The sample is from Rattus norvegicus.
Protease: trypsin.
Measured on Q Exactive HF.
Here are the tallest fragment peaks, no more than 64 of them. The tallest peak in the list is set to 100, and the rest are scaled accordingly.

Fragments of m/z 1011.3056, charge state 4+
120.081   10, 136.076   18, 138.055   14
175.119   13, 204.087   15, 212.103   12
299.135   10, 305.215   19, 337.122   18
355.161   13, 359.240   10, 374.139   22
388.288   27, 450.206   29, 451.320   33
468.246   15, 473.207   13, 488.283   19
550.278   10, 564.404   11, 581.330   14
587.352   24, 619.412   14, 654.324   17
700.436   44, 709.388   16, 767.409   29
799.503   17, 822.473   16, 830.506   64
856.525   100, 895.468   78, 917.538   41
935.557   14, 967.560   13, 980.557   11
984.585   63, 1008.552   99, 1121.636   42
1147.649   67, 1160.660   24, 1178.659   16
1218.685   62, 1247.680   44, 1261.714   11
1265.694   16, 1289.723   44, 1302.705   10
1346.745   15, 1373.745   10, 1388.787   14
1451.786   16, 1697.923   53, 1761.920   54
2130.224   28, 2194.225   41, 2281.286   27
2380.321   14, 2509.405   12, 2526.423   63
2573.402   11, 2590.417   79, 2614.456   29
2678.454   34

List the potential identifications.
* WPQELLQLLGSVSPNSVK[TMTpro]PEM[Oxidation]VAAYQGVLVELAR (fairly high, 85%)
* WPQELLQLLGSVSPNSVK[TMTpro]P[Oxidation]EMVAAYQGVLVELAR (very low, 10%)
These differ only in where the modification sits.

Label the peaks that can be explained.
[(175.119, "y1"), (359.240, "y3"), (488.283, "y4"), (587.352, "y5"), (700.436, "y6"), (799.503, "y7"), (856.525, "y8"), (984.585, "y9"), (1147.649, "y10"), (1218.685, "y11"), (1289.723, "y12"), (1388.787, "y13"), (1761.920, "y16"), (2194.225, "y17"), (2380.321, "y19"), (1247.680, "y20++"), (2678.454, "y22"), (654.324, "b5"), (767.409, "b6"), (895.468, "b7"), (1008.552, "b8"), (1121.636, "b9"), (1178.659, "b10"), (1265.694, "b11"), (1451.786, "b13"), (2281.286, "b18"), (967.560, "y9-NH3"), (1697.923, "y16-CH4SO"), (2130.224, "y17-CH4SO"), (2573.402, "y21-H2O"), (2614.456, "y22-CH4SO"), (1346.745, "b12-H2O"), (2590.417, "b21-CH4SO"), (980.557, "a8"), (212.103, "int(PN)"), (299.135, "int(SPN)"), (355.161, "int(PQE)"), (374.139, "int(PEM[Oxidation])"), (468.246, "int(PQEL)"), (473.207, "int(PEM[Oxidation]V)"), (581.330, "int(PQELL)"), (619.412, "int(SVK[TMTpro])"), (709.388, "int(PQELLQ)"), (830.506, "int(PNSVK[TMTpro])"), (136.076, "immonium Y"), (305.215, "intact tag")]

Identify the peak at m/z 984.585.
For m/z 984.585, the assignment is y9: the last 9 residues (QGVLVELAR), charge 1+.

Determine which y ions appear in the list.
y1, y3, y4, y5, y6, y7, y8, y9, y10, y11, y12, y13, y16, y17, y19, y20 and y22.

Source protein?
Neurochondrin (Ncdn, O35095), residues 663 to 696.

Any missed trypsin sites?
Count: 0.